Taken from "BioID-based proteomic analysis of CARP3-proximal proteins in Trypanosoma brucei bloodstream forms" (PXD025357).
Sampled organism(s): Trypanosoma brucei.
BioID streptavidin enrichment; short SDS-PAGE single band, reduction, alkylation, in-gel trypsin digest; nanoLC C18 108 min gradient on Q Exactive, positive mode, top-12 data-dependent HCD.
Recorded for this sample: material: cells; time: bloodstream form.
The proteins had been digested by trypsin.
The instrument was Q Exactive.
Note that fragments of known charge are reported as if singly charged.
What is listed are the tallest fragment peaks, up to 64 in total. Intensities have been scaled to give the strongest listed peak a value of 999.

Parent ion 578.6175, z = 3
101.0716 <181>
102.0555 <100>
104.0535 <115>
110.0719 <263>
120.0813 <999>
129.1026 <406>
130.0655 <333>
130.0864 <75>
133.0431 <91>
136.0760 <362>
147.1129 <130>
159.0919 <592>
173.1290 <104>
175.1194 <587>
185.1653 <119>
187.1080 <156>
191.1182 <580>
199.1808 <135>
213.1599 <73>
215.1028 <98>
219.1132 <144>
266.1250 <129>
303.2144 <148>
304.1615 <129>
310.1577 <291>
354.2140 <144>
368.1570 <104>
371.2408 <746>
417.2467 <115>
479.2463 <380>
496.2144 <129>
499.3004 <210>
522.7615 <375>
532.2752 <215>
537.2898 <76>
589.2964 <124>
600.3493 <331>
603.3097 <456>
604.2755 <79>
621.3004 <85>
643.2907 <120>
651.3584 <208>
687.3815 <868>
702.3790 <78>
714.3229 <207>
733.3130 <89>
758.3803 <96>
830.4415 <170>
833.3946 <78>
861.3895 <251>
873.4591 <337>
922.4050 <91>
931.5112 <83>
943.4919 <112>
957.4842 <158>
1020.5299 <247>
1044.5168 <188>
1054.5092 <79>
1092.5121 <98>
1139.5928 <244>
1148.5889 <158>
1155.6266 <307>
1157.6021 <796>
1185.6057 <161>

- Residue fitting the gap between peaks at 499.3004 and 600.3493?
  The observed gap, 101.0489, agrees with the residue mass of threonine (T), 101.0477.

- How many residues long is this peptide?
  The peptide has 14 residues.

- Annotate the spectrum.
  - y1 +R, 175.1194
- y3 +PV, 371.2408
- y4 +Q, 499.3004
- y5 +T, 600.3493
- y6 +S, 687.3815
- y7 +W, 873.4591
- y8 +F, 1020.5299
- y9 +Q, 1148.5889
- y12^2 +TEH, 758.3803
- b2 +AF, 219.1132
- b6, 714.3229
- b7 +F, 861.3895
- y3-NH3, 354.2140
- a2, 191.1182
- a7, 833.3946
- internal HQ, 266.1250
- internal TEH, 368.1570
- internal TEHQ, 496.2144
- Imm-Q, 101.0716
- Imm-E, 102.0555
- Imm-H, 110.0719
- Imm-F, 120.0813
- Imm-W, 159.0919

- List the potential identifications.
  AFTEHQFWSTQPVR (confidence 99%)